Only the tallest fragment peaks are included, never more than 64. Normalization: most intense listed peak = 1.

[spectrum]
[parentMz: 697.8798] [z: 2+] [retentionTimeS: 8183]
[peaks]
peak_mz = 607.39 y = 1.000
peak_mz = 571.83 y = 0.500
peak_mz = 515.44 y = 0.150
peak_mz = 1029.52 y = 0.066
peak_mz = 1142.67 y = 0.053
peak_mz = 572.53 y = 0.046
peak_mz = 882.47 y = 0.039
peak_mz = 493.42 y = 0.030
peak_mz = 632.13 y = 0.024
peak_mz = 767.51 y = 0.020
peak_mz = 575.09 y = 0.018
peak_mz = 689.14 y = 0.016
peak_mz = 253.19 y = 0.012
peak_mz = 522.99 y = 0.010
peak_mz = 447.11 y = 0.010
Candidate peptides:
1) (tmtpro)-VTYVDFLAY: 90%
Formula: C62[13C]7H100N10[15N]2O18
Calculated mass: 1393.7454 Da
Matched intensity: 17%
Backbone bonds with an ion: 4 of 8
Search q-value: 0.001
Ions assigned: y2 253.19; b6²⁺ 515.44; b4 767.51; b5 882.47; b6 1029.52; b7 1142.67

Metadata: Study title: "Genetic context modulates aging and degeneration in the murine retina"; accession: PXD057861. The biological source of the sample is Mus musculus. The sample: material: retina; mixed conditions: nine mouse strains at 4, 12 and 18 months, both sexes, plus pooled carrier channel. Enzyme: trypsin. Instrument = Orbitrap Eclipse; fragmentation = CID. Fragment masses are of low resolution, good to about 0.5 m/z.